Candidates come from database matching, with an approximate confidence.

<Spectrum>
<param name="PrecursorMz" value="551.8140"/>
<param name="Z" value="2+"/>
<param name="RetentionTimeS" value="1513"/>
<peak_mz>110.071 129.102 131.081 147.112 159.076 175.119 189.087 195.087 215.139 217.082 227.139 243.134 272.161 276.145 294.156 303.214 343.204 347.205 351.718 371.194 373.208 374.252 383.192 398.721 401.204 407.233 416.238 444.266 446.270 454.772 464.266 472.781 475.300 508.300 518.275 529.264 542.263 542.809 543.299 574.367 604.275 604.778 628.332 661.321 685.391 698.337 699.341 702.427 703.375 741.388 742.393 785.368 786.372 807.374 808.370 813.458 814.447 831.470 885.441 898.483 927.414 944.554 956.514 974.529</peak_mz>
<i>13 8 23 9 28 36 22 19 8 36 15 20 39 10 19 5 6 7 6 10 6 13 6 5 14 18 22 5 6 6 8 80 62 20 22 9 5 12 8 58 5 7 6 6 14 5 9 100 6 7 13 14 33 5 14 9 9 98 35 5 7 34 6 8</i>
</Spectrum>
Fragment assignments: 147.112 [y1 +K] | 303.214 [y2 +R] | 374.252 [y3 +A] | 475.300 [y4 +T] | 574.367 [y5 +V] | 702.427 [y6 +Q] | 351.718 [y6++] | 831.470 [y7 +E] | 416.238 [y7++] | 944.554 [y8 +L] | 472.781 [y8++] | 508.300 [y9++ +A] | 159.076 [b2 +SA] | 272.161 [b3 +L] | 401.204 [b4 +E] | 529.264 [b5 +Q] | 628.332 [b6 +V] | 956.514 [b9 +TAR] | 129.102 [y1-H2O] | 343.204 [y6-NH3++] | 813.458 [y7-H2O] | 814.447 [y7-NH3] | 407.233 [y7-H2O++] | 464.266 [y8-NH3++] | 383.192 [b4-H2O] | 131.081 [a2] | 373.208 [a4] | 542.809 [prec-H2O++] | 543.299 [prec-NH3++] | 215.139 [internal LE-CO] | 243.134 [internal LE] | 371.194 [internal LEQ]
Candidates, best first: {"SALEQVTARK": "confident, 99%"}
Calculated monoisotopic mass: 1101.6142 Da; Intensity explained: 65%; Cleavages seen: 9 of 9

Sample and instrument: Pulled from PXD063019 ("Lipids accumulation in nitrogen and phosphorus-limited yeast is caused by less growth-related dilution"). The study covers Yarrowia lipolytica and Rhodotorula toruloides. Digested with trypsin. Fragmentation method: HCD.